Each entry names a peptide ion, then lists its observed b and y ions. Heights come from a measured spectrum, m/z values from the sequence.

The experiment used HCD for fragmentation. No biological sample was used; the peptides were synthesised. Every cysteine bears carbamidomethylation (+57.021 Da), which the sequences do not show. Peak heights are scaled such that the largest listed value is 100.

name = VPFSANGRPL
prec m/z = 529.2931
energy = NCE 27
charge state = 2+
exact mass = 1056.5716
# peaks
132.102=1 (y1)
197.128=10 (b2)
229.155=3 (y2)
344.197=4 (b3)
385.256=1 (y3)
415.219=1 (b8(2+))
431.229=6 (b4)
431.233=6 (y8(2+))
442.277=3 (y4)
463.746=1 (b9(2+))
479.759=100 (y9(2+))
502.266=1 (b5)
556.320=8 (y5)
616.309=1 (b6)
627.357=9 (y6)
714.389=27 (y7)
829.432=2 (b8)
861.458=25 (y8)
958.510=6 (y9)

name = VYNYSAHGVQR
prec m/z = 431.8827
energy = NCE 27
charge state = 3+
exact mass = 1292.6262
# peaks
175.119=16 (y1)
263.139=11 (b2)
298.667=8 (y5(2+))
303.178=4 (y2)
334.185=4 (y6(2+))
377.701=17 (y7(2+))
459.233=15 (y8(2+))
459.267=13 (y4)
496.235=3 (b9(2+))
516.255=100 (y9(2+))
560.265=4 (b10(2+))
596.326=14 (y5)
597.786=80 (y10(2+))
667.363=11 (y6)
754.395=18 (y7)
917.459=3 (y8)

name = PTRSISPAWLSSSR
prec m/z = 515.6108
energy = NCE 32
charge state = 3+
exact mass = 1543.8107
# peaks
175.119=7 (y1)
199.108=1 (b2)
218.611=1 (y4(2+))
262.151=3 (y2)
275.153=2 (y5(2+))
278.166=1 (b5(2+))
321.682=5 (b6(2+))
349.183=14 (y3)
355.209=2 (b3)
368.193=2 (y6(2+))
370.208=18 (b7(2+))
405.727=10 (b8(2+))
436.215=100 (y4)
442.241=2 (b4)
452.238=3 (y8(2+))
498.767=10 (b9(2+))
549.299=71 (y5)
555.325=8 (b5)
642.357=29 (b6)
673.862=1 (y12(2+))
724.386=3 (y13(2+))
735.378=44 (y6)
739.410=1 (b7)
806.416=12 (y7)
810.447=78 (b8)
903.468=5 (y8)
996.526=20 (b9)

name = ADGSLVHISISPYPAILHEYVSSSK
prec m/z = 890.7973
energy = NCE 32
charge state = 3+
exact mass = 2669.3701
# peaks
147.113=15 (y1)
187.071=6 (b2)
234.145=17 (y2)
244.093=5 (b3)
321.177=15 (y3)
331.125=9 (b4)
408.209=27 (y4)
444.209=13 (b5)
468.725=28 (y8(2+))
497.272=5 (b10(2+))
507.277=17 (y5)
525.267=21 (y9(2+))
540.788=6 (b11(2+))
543.277=14 (b6)
581.809=14 (y10(2+))
589.314=21 (b12(2+))
617.327=5 (y11(2+))
665.854=100 (y12(2+))
670.341=32 (y6)
670.846=5 (b13(2+))
680.336=54 (b7)
719.372=7 (b14(2+))
747.385=6 (y13(2+))
754.891=6 (b15(2+))
793.420=55 (b8)
795.912=21 (y14(2+))
799.383=50 (y7)
811.433=3 (b16(2+))
839.428=15 (y15(2+))
880.452=25 (b9)
895.970=5 (y16(2+))
936.442=88 (y8)
939.486=17 (y17(2+))
993.536=21 (b10)
996.028=10 (y18(2+))
1001.026=8 (b19(2+))
1049.526=54 (y9)
1064.557=23 (y19(2+))
1080.568=50 (b11)
1082.557=10 (b20(2+))
1114.092=4 (y20(2+))
1162.610=18 (y10)
1175.608=2 (b22(2+))
1177.621=3 (b12)
1233.647=19 (y11)
1330.700=75 (y12)
1340.684=43 (b13)
1493.763=9 (y13)
1508.774=7 (b15)
1590.816=15 (y14)
1621.858=5 (b16)
1677.848=5 (y15)
1734.943=5 (b17)
1877.964=3 (y17)

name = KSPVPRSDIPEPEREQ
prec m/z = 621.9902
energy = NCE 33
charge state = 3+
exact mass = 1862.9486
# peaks
147.076=4 (y1)
157.097=1 (b3(2+))
216.134=12 (b2)
276.119=1 (y2)
313.187=1 (b3)
329.661=7 (y5(2+))
333.208=1 (b6(2+))
412.255=1 (b4)
432.220=4 (y3)
434.238=6 (b8(2+))
442.709=7 (y7(2+))
490.780=1 (b9(2+))
539.306=1 (b10(2+))
561.263=1 (y4)
603.828=2 (b11(2+))
652.354=12 (b12(2+))
658.315=31 (y5)
678.331=1 (y11(2+))
726.857=20 (y12(2+))
776.392=4 (y13(2+))
787.358=3 (y6)
824.918=100 (y14(2+))
859.447=6 (b15(2+))
867.468=3 (b8)
868.434=50 (y15(2+))
884.411=12 (y7)
980.552=2 (b9)
997.495=7 (y8)
1199.554=1 (y10)
1206.648=1 (b11)

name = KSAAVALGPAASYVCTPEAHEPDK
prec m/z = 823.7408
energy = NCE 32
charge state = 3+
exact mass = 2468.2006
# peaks
147.113=22 (y1)
216.134=4 (b2)
262.140=11 (y2)
287.171=6 (b3)
313.151=5 (y5(2+))
349.713=6 (b8(2+))
358.208=13 (b4)
359.193=51 (y3)
398.240=5 (b9(2+))
433.758=14 (b10(2+))
457.277=24 (b5)
461.717=34 (y8(2+))
469.277=10 (b11(2+))
488.235=12 (y4)
512.241=12 (y9(2+))
512.793=5 (b12(2+))
528.314=25 (b6)
592.256=12 (y10(2+))
625.294=25 (y5)
641.398=35 (b7)
641.790=6 (y11(2+))
696.331=23 (y6)
698.420=47 (b8)
866.509=18 (b10)
886.401=13 (y16(2+))
914.912=8 (y17(2+))
922.427=100 (y8)
937.547=16 (b11)
1006.973=8 (y19(2+))
1023.474=39 (y9)
1024.579=25 (b12)
1056.507=6 (y20(2+))
1183.505=56 (y10)
1187.642=21 (b13)
1282.573=26 (y11)
1286.710=7 (b14)
1445.637=9 (y12)
1532.669=14 (y13)

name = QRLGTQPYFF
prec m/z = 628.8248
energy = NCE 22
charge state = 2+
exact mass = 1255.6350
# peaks
166.086=15 (y1)
285.167=7 (b2)
313.155=70 (y2)
342.693=4 (b6(2+))
391.219=20 (b7(2+))
398.251=3 (b3)
472.751=57 (b8(2+))
476.218=2 (y3)
546.285=100 (b9(2+))
556.320=6 (b5)
573.271=62 (y4)
684.379=95 (b6)
701.329=3 (y5)
781.432=2 (b7)
859.398=1 (y7)
944.495=93 (b8)
972.483=5 (y8)
1091.563=15 (b9)

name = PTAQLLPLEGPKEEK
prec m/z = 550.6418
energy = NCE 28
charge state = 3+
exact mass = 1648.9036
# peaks
147.113=18 (y1)
199.108=39 (b2)
270.145=11 (b3)
276.155=25 (y2)
315.676=5 (y5(2+))
344.187=24 (y6(2+))
398.203=33 (b4)
408.709=4 (y7(2+))
465.251=4 (y8(2+))
511.287=69 (b5)
513.777=100 (y9(2+))
533.293=3 (y4)
570.319=41 (y10(2+))
624.372=49 (b6)
626.861=25 (y11(2+))
630.346=9 (y5)
687.367=35 (y6)
687.885=27 (b13(2+))
690.890=18 (y12(2+))
721.424=4 (b7)
726.409=72 (y13(2+))
752.406=9 (b14(2+))
776.933=31 (y14(2+))
816.410=22 (y7)
929.494=6 (y8)
1026.547=78 (y9)
1139.631=6 (y10)
1252.715=4 (y11)